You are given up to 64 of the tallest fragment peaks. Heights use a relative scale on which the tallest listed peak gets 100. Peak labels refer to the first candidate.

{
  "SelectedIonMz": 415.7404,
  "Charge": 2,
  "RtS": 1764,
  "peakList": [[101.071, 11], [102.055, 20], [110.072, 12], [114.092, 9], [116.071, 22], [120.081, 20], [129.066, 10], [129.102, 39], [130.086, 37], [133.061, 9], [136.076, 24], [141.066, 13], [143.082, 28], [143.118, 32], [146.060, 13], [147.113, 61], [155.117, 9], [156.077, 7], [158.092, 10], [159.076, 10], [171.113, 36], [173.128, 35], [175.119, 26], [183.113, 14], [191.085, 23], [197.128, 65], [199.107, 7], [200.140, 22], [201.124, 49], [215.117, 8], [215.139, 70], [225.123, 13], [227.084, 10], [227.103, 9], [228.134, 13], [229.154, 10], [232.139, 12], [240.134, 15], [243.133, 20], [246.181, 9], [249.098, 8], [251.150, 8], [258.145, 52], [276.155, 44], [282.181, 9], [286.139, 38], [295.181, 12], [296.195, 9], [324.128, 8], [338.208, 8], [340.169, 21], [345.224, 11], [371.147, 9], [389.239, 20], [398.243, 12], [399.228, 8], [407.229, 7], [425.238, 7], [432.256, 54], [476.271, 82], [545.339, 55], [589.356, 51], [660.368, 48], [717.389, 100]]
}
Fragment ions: 175.119 -> y1 +R, 232.139 -> y2 +G, 345.224 -> y3 +L, 432.256 -> y4 +S, 545.339 -> y5 +L, 660.368 -> y6 +D, 717.389 -> y7 +G, 171.113 -> b2 +LG, 286.139 -> b3 +D, 399.228 -> b4 +L, 158.092 -> y1-NH3, 215.117 -> y2-NH3, 143.118 -> a2, 258.145 -> a3, 407.229 -> parent-NH3^2+
Sequence: LGDLSLGR
Est. probability: 99%
Matched intensity: 32%
Bond coverage: 7 of 7
Stretches of unproven order: none

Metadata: The peptides result from digestion with trypsin. The instrument was Q Exactive HF, and the fragmentation method was HCD.